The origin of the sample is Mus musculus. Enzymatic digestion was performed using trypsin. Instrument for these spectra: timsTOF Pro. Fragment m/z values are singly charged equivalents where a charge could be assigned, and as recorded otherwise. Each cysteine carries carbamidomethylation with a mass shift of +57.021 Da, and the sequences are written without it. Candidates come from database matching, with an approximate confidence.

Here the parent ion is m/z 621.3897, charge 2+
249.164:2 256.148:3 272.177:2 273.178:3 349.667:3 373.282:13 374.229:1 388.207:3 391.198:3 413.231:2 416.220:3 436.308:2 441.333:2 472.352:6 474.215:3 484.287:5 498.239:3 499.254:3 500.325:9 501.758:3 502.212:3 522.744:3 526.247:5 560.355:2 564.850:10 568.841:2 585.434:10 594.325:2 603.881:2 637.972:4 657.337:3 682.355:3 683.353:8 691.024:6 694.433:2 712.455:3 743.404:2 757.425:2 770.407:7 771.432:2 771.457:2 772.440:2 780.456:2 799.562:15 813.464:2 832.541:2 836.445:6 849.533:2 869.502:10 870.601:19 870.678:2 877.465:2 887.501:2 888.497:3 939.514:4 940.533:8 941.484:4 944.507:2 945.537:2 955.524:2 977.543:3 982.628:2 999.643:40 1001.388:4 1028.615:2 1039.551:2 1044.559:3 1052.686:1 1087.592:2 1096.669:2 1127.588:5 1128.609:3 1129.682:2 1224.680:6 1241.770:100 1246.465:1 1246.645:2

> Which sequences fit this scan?
LEEAK(hib)LVLLK
P(correct): 90%
Lower-ranked matches: none

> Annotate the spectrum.
373.282 is y(3)+ | 472.352 is y(4)+ | 585.434 is y(5)+ | 799.562 is y(6)+ | 870.601 is y(7)+ | 999.643 is y(8)+ | 500.325 is y(8)++ | 564.850 is y(9)++ | 657.337 is b(5)+ | 869.502 is b(7)+ | 982.628 is y(8)-NH3+ | 1241.770 is p+

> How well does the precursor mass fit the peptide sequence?
Calculated m/z 621.3894 implies an error of +0.5 ppm.